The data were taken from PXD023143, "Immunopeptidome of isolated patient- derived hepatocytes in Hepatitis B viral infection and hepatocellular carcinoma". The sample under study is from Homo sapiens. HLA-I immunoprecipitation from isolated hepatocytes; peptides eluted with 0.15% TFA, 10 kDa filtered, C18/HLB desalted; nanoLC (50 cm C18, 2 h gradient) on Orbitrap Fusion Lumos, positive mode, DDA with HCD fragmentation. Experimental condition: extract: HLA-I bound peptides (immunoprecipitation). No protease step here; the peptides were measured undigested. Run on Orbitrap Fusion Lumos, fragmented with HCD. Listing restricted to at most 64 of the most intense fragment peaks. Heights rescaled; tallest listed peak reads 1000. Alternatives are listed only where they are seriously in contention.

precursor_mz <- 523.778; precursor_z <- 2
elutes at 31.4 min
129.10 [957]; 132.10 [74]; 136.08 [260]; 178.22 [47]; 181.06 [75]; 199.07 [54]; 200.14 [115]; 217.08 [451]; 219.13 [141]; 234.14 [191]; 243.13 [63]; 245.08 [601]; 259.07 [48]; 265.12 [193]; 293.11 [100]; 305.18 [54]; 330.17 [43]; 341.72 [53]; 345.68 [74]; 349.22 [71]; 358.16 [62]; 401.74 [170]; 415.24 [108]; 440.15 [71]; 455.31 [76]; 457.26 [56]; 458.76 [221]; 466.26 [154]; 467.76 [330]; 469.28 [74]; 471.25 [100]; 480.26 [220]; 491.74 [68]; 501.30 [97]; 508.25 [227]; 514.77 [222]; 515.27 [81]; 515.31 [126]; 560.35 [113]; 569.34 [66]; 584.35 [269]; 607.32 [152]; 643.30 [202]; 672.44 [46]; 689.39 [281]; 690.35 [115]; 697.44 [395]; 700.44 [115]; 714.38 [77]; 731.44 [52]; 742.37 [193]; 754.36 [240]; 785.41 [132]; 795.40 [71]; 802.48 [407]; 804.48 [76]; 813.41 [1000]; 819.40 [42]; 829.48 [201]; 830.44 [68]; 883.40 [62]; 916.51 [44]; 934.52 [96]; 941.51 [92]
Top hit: DELERVAKS [0.99]
Modifications: none
Backbone bonds with an ion: 8 of 8
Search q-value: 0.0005
Residues whose order the peaks leave open: none
Interpreted peaks:
b7 813.41
b2 245.08
a2 217.08
y7 802.48
y6 689.39
precursor-H2O 2+ 514.77
b5 643.30
b6 742.37
y2 234.14
y7 2+ 401.74
y8 2+ 466.26
AK internal 200.14
y5 560.35
b8 2+ 471.25
b8 941.51
precursor-NH3 2+ 515.27
a6 714.38
RVAK internal 455.31
b7-H2O 795.40
EL internal 243.13
b3 358.16
y8-H2O 2+ 457.26
y3 305.18
a3 330.17